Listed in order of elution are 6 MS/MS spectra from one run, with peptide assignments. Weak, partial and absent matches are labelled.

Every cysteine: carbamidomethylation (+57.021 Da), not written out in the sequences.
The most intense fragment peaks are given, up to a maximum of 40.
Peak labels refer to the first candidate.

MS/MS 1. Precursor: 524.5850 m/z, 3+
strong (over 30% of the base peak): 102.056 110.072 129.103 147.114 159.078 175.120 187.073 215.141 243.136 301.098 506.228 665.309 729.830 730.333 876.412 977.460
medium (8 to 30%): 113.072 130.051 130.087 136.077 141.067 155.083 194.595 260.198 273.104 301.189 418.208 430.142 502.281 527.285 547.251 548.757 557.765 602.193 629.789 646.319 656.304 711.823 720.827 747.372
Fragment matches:
- y1, 175.120
- y3, 418.208
- y4, 547.251
- y5, 646.319
- y6, 747.372
- y7, 876.412
- y8, 977.460
- y9^2+, 557.765
- y11^2+, 629.789
- y12^2+, 665.309
- y13^2+, 729.830
- b2, 243.136
- y9-H2O^2+, 548.757
- y12-H2O^2+, 656.304
- y13-H2O^2+, 720.827
- a2, 215.141
- imm E, 102.056
- imm H, 110.072
- y13^2+ isotope, 730.333
Top candidate: IQ(deam)AGSHTETVEQDR, 0.99

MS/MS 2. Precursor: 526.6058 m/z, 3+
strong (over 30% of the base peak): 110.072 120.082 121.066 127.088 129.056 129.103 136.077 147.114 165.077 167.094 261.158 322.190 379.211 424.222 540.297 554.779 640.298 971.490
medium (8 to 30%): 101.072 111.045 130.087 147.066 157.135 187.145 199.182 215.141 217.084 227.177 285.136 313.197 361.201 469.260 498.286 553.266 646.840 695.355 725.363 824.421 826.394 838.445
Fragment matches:
- y1, 147.114
- y2, 261.158
- y3, 424.222
- y4, 553.266
- y5, 640.298
- y7, 824.421
- y8, 971.490
- y9^2+, 554.779
- y11^2+, 646.840
- y1-H2O, 129.103
- y1-NH3, 130.087
- a1, 101.072
- ALH internal, 322.190
- ALHF internal, 469.260
- imm H, 110.072
- imm F, 120.082
- imm Y, 136.077
Top candidate: QRALHFAISEYNK selected as M+1, 0.80 / Q(deam)RALHFAISEYNK, 0.10
Either deamidation, or the instrument picked a heavier isotope.

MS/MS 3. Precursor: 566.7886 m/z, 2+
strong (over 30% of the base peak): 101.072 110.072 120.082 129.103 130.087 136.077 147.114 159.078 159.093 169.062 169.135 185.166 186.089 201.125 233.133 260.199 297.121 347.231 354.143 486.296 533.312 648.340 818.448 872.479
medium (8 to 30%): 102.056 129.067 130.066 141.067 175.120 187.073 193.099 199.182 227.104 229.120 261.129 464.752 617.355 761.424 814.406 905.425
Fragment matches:
- y1, 147.114
- y2, 260.199
- y3, 347.231
- y4, 533.312
- y5, 648.340
- y6, 761.424
- y7, 818.448
- b2, 187.073
- y1-H2O, 129.103
- y1-NH3, 130.087
- y8-H2O^2+, 464.752
- b2-H2O, 169.062
- b3-H2O, 297.121
- b4-H2O, 354.143
- a1, 102.056
- a2, 159.078
- GQ internal, 186.089
- SL internal, 201.125
- LD internal, 229.120
- imm Q, 101.072
- imm W, 159.093
Top candidate: EGQGLDWSLK, 0.99

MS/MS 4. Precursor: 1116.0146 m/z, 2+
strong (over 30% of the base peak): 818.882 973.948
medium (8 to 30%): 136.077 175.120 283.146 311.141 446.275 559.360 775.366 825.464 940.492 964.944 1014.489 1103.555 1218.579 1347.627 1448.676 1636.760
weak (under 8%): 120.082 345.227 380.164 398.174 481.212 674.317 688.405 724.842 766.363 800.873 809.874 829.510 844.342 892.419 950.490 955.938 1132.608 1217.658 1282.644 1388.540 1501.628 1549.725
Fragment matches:
- y1, 175.120
- y3, 345.227
- y4, 446.275
- y5, 559.360
- y6, 688.405
- y7, 825.464
- y8, 940.492
- y9, 1103.555
- y10, 1218.579
- y11, 1347.627
- y11^2+, 674.317
- y12, 1448.676
- y12^2+, 724.842
- y13, 1549.725
- y13^2+, 775.366
- y14, 1636.760
- y14^2+, 818.882
- y15^2+, 892.419
- y16^2+, 973.948
- y13-H2O^2+, 766.363
- y14-H2O^2+, 809.874
- y16-H2O^2+, 964.944
- YF-CO internal, 283.146
- YF internal, 311.141
- YFS-H2O internal, 380.164
- YFS internal, 398.174
- imm F, 120.082
- imm Y, 136.077
Top candidate: (ac)-GGKYFSTTEDYDHEITGLR, 0.90

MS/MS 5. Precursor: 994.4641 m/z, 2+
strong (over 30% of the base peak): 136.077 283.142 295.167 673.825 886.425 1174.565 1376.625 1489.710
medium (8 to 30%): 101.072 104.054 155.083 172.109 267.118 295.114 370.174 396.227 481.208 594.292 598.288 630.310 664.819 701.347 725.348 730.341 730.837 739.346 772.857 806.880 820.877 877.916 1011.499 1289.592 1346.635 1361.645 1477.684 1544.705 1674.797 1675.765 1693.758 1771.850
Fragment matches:
- y2, 295.167
- y8, 1011.499
- y9, 1174.565
- y10, 1289.592
- y11, 1376.625
- y12, 1489.710
- y14, 1674.797
- y15, 1771.850
- y15^2+, 886.425
- b12, 1361.645
- b15, 1693.758
- y15-NH3^2+, 877.916
- b5-H2O, 481.208
- b6-H2O, 594.292
- b14-H2O, 1544.705
- b14-H2O^2+, 772.857
- b15-H2O, 1675.765
- PG internal, 155.083
- MY-CO internal, 267.118
- PGQ internal, 283.142
- MY internal, 295.114
- SPGQ internal, 370.174
- PGQL internal, 396.227
- PGQLSD internal, 598.288
- imm Q, 101.072
- imm M, 104.054
- imm Y, 136.077
Top candidate: ESPGQLSDYRVENSMYI, 0.99

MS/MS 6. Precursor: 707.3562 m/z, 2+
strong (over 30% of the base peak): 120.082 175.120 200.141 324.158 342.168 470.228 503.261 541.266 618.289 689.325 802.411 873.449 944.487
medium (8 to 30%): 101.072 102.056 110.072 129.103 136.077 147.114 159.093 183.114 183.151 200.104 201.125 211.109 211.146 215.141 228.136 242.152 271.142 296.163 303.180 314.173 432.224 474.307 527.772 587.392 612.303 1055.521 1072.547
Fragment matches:
- y1, 175.120
- y2, 303.180
- y3, 432.224
- y4, 503.261
- y5, 618.289
- y6, 689.325
- y7, 802.411
- y8, 873.449
- y9, 944.487
- y10, 1072.547
- y10-NH3, 1055.521
- y10-H2O^2+, 527.772
- QA internal, 200.104
- NL-CO internal, 200.141
- NL internal, 228.136
- LQ internal, 242.152
- QAA internal, 271.142
- imm Q, 101.072
- imm E, 102.056
Top candidate: (carb)-ANLQAAIADAEQR, 0.90

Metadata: The sample material stems from Homo sapiens. Sample conditions: material: saliva; clinical group: healthy; fraction: 4. The experiment used HCD for fragmentation.